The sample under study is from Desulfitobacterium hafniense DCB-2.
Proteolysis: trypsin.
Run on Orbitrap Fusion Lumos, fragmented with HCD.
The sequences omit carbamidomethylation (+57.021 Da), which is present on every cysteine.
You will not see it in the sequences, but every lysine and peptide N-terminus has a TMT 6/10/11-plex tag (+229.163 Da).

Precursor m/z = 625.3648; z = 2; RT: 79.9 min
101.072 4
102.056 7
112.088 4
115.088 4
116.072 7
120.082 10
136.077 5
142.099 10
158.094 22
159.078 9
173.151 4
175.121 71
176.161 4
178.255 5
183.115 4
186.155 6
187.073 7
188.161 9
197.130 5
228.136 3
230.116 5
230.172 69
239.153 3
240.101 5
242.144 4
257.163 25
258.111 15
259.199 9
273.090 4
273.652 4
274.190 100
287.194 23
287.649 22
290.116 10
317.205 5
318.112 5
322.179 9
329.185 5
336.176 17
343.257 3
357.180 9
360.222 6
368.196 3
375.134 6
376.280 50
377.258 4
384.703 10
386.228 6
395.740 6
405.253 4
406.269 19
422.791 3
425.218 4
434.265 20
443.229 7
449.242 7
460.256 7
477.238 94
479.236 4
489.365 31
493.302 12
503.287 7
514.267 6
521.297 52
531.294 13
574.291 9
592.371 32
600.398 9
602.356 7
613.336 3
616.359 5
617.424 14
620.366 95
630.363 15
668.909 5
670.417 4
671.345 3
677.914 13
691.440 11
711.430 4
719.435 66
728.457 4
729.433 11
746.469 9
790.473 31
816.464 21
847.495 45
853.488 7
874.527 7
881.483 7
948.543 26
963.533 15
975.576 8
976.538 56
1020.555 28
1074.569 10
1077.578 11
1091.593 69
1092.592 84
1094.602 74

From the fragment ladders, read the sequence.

The precursor, m/z 625.3648 with charge state 2+, has neutral mass 1248.715 Da.

y ladder, starting at 19.018 for water plus a proton, read from the C-terminus:
y1 175.121: +156.103 = R
y2 274.190: +99.069 = V
y(n) 460.256: +186.066 = maybe W, or A + D, or E + G; order not shown
y(n) 531.294: +71.038 = A
y(n) 630.363: +99.069 = V
y(n) 729.433: +99.070 = V
y(n) 816.464: +87.031 = S
y(n) 963.533: +147.069 = F
Last y -> MH+ (whole peptide): 286.19 = G with the terminal +229.16

b-ion series, N-terminus onward, starting at 1.007 (a proton):
b1 287.194: +286.187 = G with the terminal +229.16
b2 434.265: +147.071 = F
b3 521.297: +87.032 = S
b4 620.366: +99.069 = V
b5 719.435: +99.069 = V
b6 790.473: +71.038 = A
b7 847.495: +57.022 = G
b8 976.538: +129.043 = E
Beyond the last b ion, up to the whole peptide (MH+, less water): 255.17 = maybe R + V; order not shown

So the match is GFSVVAGEVR, and its mass works out to 1248.703 Da.

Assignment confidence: 99%
Fragment ions:
102.056 → imm E
112.088 → imm R-NH3
120.082 → imm F
158.094 → y1-NH3
159.078 → int GE-CO
175.121 → y1
187.073 → int GE
228.136 → int VAG
230.172 → intact tag
240.101 → int AGE-H2O
257.163 → y2-NH3
258.111 → int AGE
259.199 → a1
274.190 → y2
287.194 → b1
357.180 → int VAGE
406.269 → a2
434.265 → b2
443.229 → y4-NH3
460.256 → y4
493.302 → a3
503.287 → b3-H2O
514.267 → y5-NH3
521.297 → b3
531.294 → y5
592.371 → a4
602.356 → b4-H2O
613.336 → y6-NH3
616.359 → prec-H2O^2
620.366 → b4
630.363 → y6
691.440 → a5
719.435 → b5
729.433 → y7
790.473 → b6
816.464 → y8
847.495 → b7
948.543 → a8
963.533 → y9
976.538 → b8